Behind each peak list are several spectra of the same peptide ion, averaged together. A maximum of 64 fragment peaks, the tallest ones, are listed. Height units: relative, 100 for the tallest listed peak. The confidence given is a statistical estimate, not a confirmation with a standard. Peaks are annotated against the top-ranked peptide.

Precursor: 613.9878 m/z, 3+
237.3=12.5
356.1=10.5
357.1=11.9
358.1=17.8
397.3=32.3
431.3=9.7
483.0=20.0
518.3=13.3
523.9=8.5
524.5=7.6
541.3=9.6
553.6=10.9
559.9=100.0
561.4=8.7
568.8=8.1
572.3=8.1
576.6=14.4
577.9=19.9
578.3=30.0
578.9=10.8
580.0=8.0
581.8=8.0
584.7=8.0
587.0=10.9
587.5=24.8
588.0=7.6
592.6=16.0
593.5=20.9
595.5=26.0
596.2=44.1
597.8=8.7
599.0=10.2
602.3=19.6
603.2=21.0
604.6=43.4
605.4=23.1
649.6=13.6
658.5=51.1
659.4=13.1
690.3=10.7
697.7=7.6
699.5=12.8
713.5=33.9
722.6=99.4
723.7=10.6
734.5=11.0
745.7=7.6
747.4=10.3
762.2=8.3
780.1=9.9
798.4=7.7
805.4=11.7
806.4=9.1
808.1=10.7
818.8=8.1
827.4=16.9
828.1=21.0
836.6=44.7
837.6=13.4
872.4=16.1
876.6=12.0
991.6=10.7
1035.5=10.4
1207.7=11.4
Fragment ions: 722.6 = y13 2+; 658.5 = y6; 836.6 = y15 2+; 604.6 = y11 2+; 713.5 = y13-H2O 2+; 397.3 = b4; 483.0 = b9 2+; 872.4 = y16 2+; 518.3 = b10 2+; 659.4 = y6 13C; 876.6 = y8; 805.4 = y7; 1207.7 = y11; 991.6 = y9; 1035.5 = b10; 747.4 = b14 2+; 780.1 = y14 2+; 561.4 = y5; 581.8 = y16 3+
Peptide call: PAIDVHSEDAFPTLLSK
Confidence: 0.99
Other possibilities: none in contention
Modifications: none | Chemical formula: C83H130N20O27 | Calculated mass: 1838.9414 Da | Cleavages seen: 11 of 16 | Protein match: Vigilin 1 (vgl1, O59810) | Position in protein: 89-105 | Organism: Schizosaccharomyces pombe | Residues whose order the peaks leave open: V5-H6, S7-E8, T13-L14, L15-K17

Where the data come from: The biological source of the sample is Schizosaccharomyces pombe. These are CID spectra. Fragment tolerance: 0.5 m/z.